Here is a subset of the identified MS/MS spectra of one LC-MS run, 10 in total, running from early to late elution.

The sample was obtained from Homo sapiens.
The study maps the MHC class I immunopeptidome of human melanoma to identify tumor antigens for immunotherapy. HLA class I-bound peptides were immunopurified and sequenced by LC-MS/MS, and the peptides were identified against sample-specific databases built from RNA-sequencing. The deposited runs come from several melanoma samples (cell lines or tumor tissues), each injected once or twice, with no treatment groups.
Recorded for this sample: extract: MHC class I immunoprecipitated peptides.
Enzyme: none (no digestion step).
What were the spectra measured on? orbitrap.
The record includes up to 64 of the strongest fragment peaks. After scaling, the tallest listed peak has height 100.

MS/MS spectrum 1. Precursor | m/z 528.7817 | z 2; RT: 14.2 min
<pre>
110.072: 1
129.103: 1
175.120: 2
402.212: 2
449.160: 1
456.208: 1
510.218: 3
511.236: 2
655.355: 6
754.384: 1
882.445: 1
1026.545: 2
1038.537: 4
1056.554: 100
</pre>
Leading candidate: SSARPSPAQR (highly likely, 90%)
Mods: none
Protein: Pleckstrin homology domain-containing family G member 1 (PLEKHG1, Q9ULL1)
Location: 501-510
Organism: Homo sapiens
Peak identities: 175.120 -> y(1), 402.212 -> b(4), 655.355 -> y(6), 754.384 -> b(8), 882.445 -> b(9), 1056.554 -> precursor

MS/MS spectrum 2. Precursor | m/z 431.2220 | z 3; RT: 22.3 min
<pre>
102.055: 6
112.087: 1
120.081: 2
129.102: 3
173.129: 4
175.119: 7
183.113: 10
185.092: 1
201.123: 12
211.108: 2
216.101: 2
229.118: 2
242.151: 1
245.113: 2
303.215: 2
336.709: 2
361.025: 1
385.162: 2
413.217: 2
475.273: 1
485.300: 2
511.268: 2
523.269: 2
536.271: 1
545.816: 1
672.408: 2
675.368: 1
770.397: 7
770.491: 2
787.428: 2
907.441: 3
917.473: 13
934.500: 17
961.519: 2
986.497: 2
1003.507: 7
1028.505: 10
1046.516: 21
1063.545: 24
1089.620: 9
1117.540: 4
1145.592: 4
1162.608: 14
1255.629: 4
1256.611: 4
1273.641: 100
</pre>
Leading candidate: EVEFGRNRER (almost certain, 99%)
Mods: none
Protein: Iron-responsive element-binding protein 2 (IREB2, P48200)
Location: 219-228
Organism: Homo sapiens
Peak identities: 102.055 -> a(1), 112.087 -> immonium R-17, 120.081 -> immonium F, 175.119 -> y(1), 201.123 -> a(2), 211.108 -> b(2)-18, 229.118 -> b(2), 523.269 -> y(8)-18(2+), 770.397 -> y(6)-17, 787.428 -> y(6), 917.473 -> y(7)-17, 934.500 -> y(7), 1046.516 -> y(8)-17, 1063.545 -> y(8), 1117.540 -> b(9), 1145.592 -> y(9)-17, 1162.608 -> y(9)

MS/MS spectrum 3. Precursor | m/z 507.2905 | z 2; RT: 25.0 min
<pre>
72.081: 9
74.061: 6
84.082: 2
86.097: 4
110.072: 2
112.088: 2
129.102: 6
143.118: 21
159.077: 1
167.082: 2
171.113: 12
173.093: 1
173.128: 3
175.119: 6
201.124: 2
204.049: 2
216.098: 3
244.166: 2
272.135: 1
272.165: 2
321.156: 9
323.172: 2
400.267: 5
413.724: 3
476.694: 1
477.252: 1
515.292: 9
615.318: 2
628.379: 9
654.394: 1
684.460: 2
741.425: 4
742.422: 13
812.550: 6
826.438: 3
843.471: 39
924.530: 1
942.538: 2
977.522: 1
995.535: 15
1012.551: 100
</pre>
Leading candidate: AVTNIDRPK (almost certain, 99%)
Mods: none
Protein: Fibronectin (FN1, P02751)
Location: 1719-1727
Organism: Homo sapiens
Peak identities: 72.081 -> immonium V, 74.061 -> immonium T, 84.082 -> immonium K-17, 86.097 -> immonium L/I, 112.088 -> immonium R-17, 129.102 -> y(1)-18, 143.118 -> a(2), 171.113 -> b(2), 173.128 -> int VT-28, 201.124 -> int VT, 216.098 -> int TN, 244.166 -> y(2), 272.135 -> int DR, 400.267 -> y(3), 413.724 -> y(7)-17(2+), 515.292 -> y(4), 628.379 -> y(5), 742.422 -> y(6), 826.438 -> y(7)-17, 843.471 -> y(7), 924.530 -> y(8)-18, 942.538 -> y(8)

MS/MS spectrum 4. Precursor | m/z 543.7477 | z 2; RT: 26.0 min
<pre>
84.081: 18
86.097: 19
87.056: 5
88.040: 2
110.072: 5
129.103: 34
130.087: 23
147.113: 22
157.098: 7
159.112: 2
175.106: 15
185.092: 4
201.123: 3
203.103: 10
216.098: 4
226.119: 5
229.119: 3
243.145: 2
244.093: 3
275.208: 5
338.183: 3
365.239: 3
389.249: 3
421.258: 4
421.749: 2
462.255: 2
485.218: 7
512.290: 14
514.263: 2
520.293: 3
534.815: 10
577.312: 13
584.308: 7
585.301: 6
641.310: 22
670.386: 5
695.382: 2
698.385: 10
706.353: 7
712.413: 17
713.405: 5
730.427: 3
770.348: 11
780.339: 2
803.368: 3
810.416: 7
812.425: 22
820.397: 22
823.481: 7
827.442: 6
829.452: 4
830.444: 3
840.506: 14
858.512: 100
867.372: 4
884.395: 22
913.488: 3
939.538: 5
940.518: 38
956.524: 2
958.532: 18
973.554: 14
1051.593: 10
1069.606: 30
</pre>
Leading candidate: TTNEGVM[+15.9949]YR (highly likely, 90%)
Mods: oxidation on M7
Protein: Fibronectin (FN1, P02751)
Location: 471-479
Organism: Homo sapiens
Peak identities: 87.056 -> immonium N, 175.106 -> a(2), 185.092 -> b(2)-18, 203.103 -> b(2), 338.183 -> y(2), 485.218 -> y(3), 577.312 -> y(5)-64, 641.310 -> y(5), 706.353 -> y(6)-64, 770.348 -> y(6), 820.397 -> y(7)-64, 867.372 -> y(7)-17, 884.395 -> y(7)
Probable co-eluting peptide: IDERAINKK [z=2] - 147.113 -> y(1), 229.119 -> b(2), 275.208 -> y(2), 389.249 -> y(3), 514.263 -> b(4), 585.301 -> b(5), 698.385 -> b(6), 812.425 -> b(7), 858.512 -> y(7), 940.518 -> b(8)

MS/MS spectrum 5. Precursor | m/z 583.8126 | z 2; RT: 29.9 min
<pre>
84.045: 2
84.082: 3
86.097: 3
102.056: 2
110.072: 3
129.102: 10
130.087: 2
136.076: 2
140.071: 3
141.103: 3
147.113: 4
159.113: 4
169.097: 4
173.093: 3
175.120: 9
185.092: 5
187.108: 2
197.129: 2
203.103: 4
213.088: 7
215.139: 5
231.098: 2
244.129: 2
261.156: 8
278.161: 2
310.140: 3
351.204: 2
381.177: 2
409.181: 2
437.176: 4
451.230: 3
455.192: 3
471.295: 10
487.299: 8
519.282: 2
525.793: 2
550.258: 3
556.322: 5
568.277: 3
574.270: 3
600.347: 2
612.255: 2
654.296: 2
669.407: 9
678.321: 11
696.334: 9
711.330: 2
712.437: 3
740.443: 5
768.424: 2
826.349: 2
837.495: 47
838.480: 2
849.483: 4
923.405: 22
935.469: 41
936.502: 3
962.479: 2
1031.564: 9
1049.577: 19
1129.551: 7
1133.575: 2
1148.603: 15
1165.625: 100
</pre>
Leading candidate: ETSHLQPLNK (almost certain, 99%)
Mods: none
Protein: Zinc finger ZZ-type and EF-hand domain-containing protein 1 (ZZEF1, O43149)
Location: 1449-1458
Organism: Homo sapiens
Peak identities: 84.045 -> immonium E-18, 84.082 -> immonium K-17, 86.097 -> immonium L/I, 102.056 -> a(1), 110.072 -> immonium H, 129.102 -> y(1)-18, 130.087 -> y(1)-17, 147.113 -> y(1), 203.103 -> a(2), 213.088 -> b(2)-18, 231.098 -> b(2), 244.129 -> y(2)-17, 261.156 -> y(2), 437.176 -> b(4)-18, 455.192 -> b(4), 471.295 -> y(4), 519.282 -> y(9)(2+), 550.258 -> b(5)-18, 568.277 -> b(5), 678.321 -> b(6)-18, 696.334 -> b(6), 712.437 -> y(6), 849.483 -> y(7)

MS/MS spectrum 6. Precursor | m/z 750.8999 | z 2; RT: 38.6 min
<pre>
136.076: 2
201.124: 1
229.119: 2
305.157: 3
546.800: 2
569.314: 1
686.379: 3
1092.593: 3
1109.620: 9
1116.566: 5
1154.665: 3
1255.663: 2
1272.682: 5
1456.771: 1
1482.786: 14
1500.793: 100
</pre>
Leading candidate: EVYPAQVQGPRTR (highly likely, 90%)
Mods: none
Protein: Centrosomal protein of 95 kDa (CEP95, Q96GE4)
Location: 322-334
Organism: Homo sapiens
Peak identities: 136.076 -> immonium Y, 201.124 -> a(2), 229.119 -> b(2), 546.800 -> y(10)-17(2+), 569.314 -> y(5)-17, 686.379 -> y(12)(2+), 1092.593 -> y(10)-17, 1109.620 -> y(10), 1255.663 -> y(11)-17, 1272.682 -> y(11), 1500.793 -> precursor

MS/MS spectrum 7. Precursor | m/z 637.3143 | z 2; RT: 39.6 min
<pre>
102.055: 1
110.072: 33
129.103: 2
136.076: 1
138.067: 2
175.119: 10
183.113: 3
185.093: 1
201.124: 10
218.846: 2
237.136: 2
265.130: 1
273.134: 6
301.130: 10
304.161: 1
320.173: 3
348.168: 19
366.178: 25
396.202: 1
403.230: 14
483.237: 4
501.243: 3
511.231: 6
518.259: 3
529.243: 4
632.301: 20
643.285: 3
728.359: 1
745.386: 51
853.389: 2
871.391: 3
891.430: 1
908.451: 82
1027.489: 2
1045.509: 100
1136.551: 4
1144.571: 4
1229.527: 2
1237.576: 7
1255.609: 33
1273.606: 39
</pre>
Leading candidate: EVHYINDVER (almost certain, 99%)
Mods: none
Protein: Superkiller complex protein 2 (SKIC2, Q15477)
Location: 424-433
Organism: Homo sapiens
Peak identities: 102.055 -> a(1), 110.072 -> immonium H, 136.076 -> immonium Y, 175.119 -> y(1), 201.124 -> a(2), 237.136 -> int VH, 273.134 -> int HY-28, 301.130 -> int HY, 304.161 -> y(2), 348.168 -> b(3)-18, 366.178 -> b(3), 403.230 -> y(3), 511.231 -> b(4)-18, 518.259 -> y(4), 529.243 -> b(4), 632.301 -> y(5), 728.359 -> y(6)-17, 745.386 -> y(6), 853.389 -> b(7)-18, 871.391 -> b(7), 891.430 -> y(7)-17, 908.451 -> y(7), 1027.489 -> y(8)-18, 1045.509 -> y(8), 1144.571 -> y(9)

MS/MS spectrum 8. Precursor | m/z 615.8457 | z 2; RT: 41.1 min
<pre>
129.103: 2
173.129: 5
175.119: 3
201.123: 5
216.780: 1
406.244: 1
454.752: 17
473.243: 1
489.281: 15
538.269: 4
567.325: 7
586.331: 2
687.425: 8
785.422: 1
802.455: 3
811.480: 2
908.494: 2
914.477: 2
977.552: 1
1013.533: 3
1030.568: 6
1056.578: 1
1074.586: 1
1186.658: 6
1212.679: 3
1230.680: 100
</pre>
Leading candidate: TVVEDVTVGRR (highly likely, 90%)
Mods: none
Protein: Zinc finger FYVE domain-containing protein 21 (ZFYVE21, Q9BQ24)
Location: 202-212
Organism: Homo sapiens
Peak identities: 173.129 -> a(2), 175.119 -> y(1), 201.123 -> b(2), 687.425 -> y(6), 785.422 -> y(7)-17, 802.455 -> y(7), 914.477 -> y(8)-17, 1013.533 -> y(9)-17, 1030.568 -> y(9), 1056.578 -> b(10), 1230.680 -> precursor

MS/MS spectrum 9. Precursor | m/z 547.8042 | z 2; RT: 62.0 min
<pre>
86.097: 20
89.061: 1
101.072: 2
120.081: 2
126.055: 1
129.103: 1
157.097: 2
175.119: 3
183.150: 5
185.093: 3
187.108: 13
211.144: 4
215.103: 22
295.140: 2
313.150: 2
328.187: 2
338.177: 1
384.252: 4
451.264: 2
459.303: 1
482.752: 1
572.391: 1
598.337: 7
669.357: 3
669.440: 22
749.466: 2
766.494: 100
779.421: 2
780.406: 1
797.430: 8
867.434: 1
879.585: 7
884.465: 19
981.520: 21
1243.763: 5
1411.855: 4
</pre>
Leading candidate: LPSQAFIYR (almost certain, 99%)
Mods: none
Protein: Constitutive coactivator of peroxisome proliferator-activated receptor gamma (FAM120B, Q96EK7)
Location: 615-623
Organism: Homo sapiens
Peak identities: 86.097 -> immonium L/I, 101.072 -> immonium Q, 120.081 -> immonium F, 175.119 -> y(1), 183.150 -> a(2), 211.144 -> b(2), 295.140 -> int PSQ-18, 313.150 -> int PSQ, 338.177 -> y(2), 451.264 -> y(3), 482.752 -> y(8)-17(2+), 598.337 -> y(4), 780.406 -> y(6)-17, 797.430 -> y(6), 867.434 -> y(7)-17, 884.465 -> y(7), 981.520 -> y(8)

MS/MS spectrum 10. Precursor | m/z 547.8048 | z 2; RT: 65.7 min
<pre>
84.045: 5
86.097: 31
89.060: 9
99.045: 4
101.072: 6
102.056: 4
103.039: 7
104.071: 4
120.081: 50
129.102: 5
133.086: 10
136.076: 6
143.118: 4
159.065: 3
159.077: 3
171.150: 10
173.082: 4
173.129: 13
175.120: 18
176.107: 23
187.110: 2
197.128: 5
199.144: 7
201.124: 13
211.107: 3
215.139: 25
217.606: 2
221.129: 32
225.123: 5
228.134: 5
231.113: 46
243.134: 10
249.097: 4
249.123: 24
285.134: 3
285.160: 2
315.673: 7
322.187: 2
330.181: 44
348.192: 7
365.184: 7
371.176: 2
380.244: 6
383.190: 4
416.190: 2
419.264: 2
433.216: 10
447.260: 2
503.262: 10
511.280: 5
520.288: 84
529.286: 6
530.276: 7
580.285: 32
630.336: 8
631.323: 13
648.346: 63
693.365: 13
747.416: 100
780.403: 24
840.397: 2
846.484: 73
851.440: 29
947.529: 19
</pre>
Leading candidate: FTVVQPTFR (almost certain, 99%)
Mods: none
Protein: tRNA-splicing endonuclease subunit Sen2 (TSEN2, Q8NCE0)
Location: 332-340
Organism: Homo sapiens
Peak identities: 84.045 -> immonium Q-17, 101.072 -> immonium Q, 120.081 -> immonium F, 171.150 -> int VV-28, 173.129 -> int TV-28, 175.120 -> y(1), 199.144 -> int VV, 201.124 -> int TV, 221.129 -> a(2), 228.134 -> int VQ, 231.113 -> b(2)-18, 249.123 -> b(2), 315.673 -> y(5)-18(2+), 322.187 -> y(2), 330.181 -> b(3)-18, 348.192 -> b(3), 419.264 -> a(4), 447.260 -> b(4), 503.262 -> y(4)-17, 520.288 -> y(4), 630.336 -> y(5)-18, 631.323 -> y(5)-17, 648.346 -> y(5), 747.416 -> y(6), 846.484 -> y(7), 947.529 -> y(8)